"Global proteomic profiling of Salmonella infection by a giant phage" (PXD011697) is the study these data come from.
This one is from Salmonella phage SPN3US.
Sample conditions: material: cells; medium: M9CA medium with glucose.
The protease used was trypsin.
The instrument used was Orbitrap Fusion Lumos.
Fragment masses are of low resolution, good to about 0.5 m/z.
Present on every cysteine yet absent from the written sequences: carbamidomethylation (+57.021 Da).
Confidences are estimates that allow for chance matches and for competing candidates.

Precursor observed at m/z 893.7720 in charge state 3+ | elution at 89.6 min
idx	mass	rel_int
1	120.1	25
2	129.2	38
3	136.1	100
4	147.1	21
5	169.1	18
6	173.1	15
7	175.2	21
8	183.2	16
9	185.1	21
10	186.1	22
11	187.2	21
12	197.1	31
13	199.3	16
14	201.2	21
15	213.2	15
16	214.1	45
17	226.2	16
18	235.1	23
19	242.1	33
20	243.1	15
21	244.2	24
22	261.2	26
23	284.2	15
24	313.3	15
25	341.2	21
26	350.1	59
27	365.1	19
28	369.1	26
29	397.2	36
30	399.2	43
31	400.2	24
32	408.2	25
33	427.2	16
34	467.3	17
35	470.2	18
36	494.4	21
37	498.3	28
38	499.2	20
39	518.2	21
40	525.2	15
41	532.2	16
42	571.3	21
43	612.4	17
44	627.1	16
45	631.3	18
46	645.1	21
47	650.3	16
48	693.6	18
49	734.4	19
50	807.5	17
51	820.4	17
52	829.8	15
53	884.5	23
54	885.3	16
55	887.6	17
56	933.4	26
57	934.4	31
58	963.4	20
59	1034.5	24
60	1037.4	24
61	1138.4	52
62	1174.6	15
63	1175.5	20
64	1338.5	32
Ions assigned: y1 +K at 147.1 | y2 +N at 261.2 | y3 +F at 408.2 | y4 +Y at 571.3 | y5 +Y at 734.4 | y8 +GAT at 963.4 | y9 +A at 1034.5 | y16 2+ at 933.4 | b2 +QL at 242.1 | b18 2+ at 887.6 | y1-H2O at 129.2 | y2-NH3 at 244.2 | b13-H2O 2+ at 612.4 | a2 at 214.1 | imm. F at 120.1 | imm. Y at 136.1
Proposed sequence: QLNGADGSADLAKYIQAGATYYFNK
Reliability: strong
Modified residues: none
Calculated monoisotopic mass: 2678.2976 Da
Explained intensity: 31%
Bonds covered: 10 of 24
Measured neutral mass: 2678.294 Da
Residues whose order the peaks leave open: Q1-L2, N3-A9, D10-Q16, A19-T20